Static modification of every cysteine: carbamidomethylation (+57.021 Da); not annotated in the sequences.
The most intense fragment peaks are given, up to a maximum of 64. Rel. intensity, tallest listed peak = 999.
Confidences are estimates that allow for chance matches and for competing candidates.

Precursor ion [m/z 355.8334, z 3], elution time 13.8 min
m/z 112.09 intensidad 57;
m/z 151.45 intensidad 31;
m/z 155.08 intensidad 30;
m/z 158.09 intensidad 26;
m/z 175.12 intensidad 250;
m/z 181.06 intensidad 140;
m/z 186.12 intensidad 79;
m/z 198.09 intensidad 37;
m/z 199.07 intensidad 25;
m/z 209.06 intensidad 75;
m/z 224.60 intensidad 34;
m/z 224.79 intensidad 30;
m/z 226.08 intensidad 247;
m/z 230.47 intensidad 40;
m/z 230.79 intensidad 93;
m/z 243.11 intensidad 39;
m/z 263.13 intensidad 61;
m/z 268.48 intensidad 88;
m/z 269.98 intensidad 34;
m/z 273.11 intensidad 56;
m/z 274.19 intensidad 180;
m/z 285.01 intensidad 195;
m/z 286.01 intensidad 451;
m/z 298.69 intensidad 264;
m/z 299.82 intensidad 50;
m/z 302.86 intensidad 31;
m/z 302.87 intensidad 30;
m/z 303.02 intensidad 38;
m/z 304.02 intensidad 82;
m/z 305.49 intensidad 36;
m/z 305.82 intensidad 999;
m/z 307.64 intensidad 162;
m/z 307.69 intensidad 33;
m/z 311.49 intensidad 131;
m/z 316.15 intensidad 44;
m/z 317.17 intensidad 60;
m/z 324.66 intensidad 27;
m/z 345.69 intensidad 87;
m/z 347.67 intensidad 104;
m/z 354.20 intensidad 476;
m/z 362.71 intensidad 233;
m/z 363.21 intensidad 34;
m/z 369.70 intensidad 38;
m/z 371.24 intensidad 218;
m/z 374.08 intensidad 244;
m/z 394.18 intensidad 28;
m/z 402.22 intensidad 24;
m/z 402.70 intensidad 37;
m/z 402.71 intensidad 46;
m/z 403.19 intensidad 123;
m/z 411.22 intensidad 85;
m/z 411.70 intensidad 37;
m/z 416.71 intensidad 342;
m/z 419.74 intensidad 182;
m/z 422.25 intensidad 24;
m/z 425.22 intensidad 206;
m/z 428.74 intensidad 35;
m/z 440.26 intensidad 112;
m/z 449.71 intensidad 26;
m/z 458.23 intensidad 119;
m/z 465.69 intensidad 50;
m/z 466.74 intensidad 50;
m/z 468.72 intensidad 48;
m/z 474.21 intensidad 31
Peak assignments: y1 at 175.12; y2 at 274.19; y3 at 371.24; y3^2+ at 186.12; y5^2+ at 347.67; y6^2+ at 411.70; y7^2+ at 468.72; y1-17 at 158.09; y4-98 at 440.26; y5-98^2+ at 298.69; y6-98^2+ at 362.71; y6-18^2+ at 402.70; y6-17^2+ at 403.19; y7-98^2+ at 419.74; b2-18 at 226.08; Imm-R-17 at 112.09
Likeliest peptide: ENQRS(ph)PVR (almost certain)
Modified residues: phosphorylation on S5; Precursor error: +1.8 ppm; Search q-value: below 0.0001; Source protein: Peptidyl-prolyl cis-trans isomerase G (PPIG, Q13427); Position in protein: 393-400; Observed mass: 1064.478 Da; Order not shown by the fragments: R4-S5

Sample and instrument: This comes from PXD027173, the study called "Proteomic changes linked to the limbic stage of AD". Source species: Homo sapiens. Sample details: material: brain tissue, entorhinal cortex; clinical group: Alzheimer's disease (Braak stage III-IV); extract: Fe(III)-IMAC phosphopeptide enrichment. The protease used was trypsin. Run on Q Exactive HF, fragmented with HCD.